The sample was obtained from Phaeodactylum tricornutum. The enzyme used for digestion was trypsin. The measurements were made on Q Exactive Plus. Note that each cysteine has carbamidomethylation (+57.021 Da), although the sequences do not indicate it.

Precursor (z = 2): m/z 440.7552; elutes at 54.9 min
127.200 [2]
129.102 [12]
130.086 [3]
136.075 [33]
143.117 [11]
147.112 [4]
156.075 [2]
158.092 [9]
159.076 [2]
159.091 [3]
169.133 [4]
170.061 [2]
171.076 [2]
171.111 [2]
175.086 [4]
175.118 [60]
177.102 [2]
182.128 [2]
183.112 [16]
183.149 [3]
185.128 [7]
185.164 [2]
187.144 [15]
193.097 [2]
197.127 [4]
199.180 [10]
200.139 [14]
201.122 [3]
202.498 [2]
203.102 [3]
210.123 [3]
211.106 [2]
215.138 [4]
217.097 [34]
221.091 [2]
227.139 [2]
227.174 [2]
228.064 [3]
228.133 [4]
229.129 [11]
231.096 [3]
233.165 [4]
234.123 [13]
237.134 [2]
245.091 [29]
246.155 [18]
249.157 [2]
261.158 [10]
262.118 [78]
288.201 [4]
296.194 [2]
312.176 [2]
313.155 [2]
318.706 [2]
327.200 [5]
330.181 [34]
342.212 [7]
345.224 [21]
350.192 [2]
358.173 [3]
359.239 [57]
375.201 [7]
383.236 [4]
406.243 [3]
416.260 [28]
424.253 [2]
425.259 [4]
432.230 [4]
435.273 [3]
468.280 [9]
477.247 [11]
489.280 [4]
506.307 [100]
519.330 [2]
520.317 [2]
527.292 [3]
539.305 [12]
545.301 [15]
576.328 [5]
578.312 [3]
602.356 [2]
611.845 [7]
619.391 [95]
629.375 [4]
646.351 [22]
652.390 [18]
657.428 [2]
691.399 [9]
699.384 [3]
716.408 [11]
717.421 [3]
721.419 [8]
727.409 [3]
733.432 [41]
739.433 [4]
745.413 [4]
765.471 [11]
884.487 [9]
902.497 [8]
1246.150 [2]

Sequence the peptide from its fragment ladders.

Charge 2+ and m/z 440.7552 put the neutral mass of the precursor at 879.496 Da.

y series (read from the C-terminus; start 19.018, water plus a proton):
y1 175.118: +156.100 = R
y2 288.201: +113.083 = L/I
y3 435.273: +147.072 = F
y4 506.307: +71.034 = A
y6 733.432: +227.125 = a gap consistent with A + R, or L/I + N, or Q + V
MH+ - last y ion: 147.07 = F

b series, N-terminal residue first, counted from a proton (1.007):
b2 261.158: +260.151 = a gap consistent with F + L/I
b3 375.201: +114.043 = N

The complement of y 733.432 lies 113.08 from b 261.158: L/I

The peptide assignment is FLNAFIR, for which the calculated mass is 879.497 Da. The mass differences alone cannot distinguish L from I.

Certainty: 99%
Assignments: y1-NH3 at 158.092, y1 at 175.118, a2 at 233.165, b2 at 261.158, y2 at 288.201, b3-NH3 at 358.173, b3 at 375.201, y3 at 435.273, y4-NH3 at 489.280, y4 at 506.307, y6-NH3 at 716.408, y6 at 733.432